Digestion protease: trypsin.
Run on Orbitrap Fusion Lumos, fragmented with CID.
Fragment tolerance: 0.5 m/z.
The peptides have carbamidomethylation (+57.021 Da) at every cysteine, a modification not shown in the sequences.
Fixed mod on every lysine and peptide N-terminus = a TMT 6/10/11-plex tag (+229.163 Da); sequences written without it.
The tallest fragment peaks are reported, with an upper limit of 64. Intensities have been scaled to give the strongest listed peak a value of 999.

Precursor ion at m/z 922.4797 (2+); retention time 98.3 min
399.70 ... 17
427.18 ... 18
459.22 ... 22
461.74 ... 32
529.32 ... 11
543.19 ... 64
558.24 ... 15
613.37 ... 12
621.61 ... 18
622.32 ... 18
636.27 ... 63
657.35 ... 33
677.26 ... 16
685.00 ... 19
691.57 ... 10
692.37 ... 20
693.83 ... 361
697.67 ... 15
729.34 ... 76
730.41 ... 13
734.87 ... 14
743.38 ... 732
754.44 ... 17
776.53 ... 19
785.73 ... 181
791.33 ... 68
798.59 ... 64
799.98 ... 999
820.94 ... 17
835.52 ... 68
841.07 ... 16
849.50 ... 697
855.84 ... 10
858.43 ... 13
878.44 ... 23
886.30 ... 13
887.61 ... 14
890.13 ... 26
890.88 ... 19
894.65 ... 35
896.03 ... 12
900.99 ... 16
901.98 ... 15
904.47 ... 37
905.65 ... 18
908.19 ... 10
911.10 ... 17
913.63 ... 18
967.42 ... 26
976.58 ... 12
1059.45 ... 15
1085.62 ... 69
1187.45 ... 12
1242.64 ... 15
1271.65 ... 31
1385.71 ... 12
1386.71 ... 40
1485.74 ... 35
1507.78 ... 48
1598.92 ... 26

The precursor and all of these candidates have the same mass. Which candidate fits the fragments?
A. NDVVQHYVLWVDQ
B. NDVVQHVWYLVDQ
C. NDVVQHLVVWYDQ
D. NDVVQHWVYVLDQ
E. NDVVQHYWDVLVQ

NDVVQHYWDVLVQ, listed as E.

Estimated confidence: 99%
Peak identities:
  459.22 b2
  461.74 b6++
  657.35 b4
  693.83 b9++ or y11++
  743.38 b10++
  799.98 b11++
  849.50 b12++
  1085.62 b7
  1271.65 b8
  1386.71 b9
  1485.74 b10
  1598.92 b11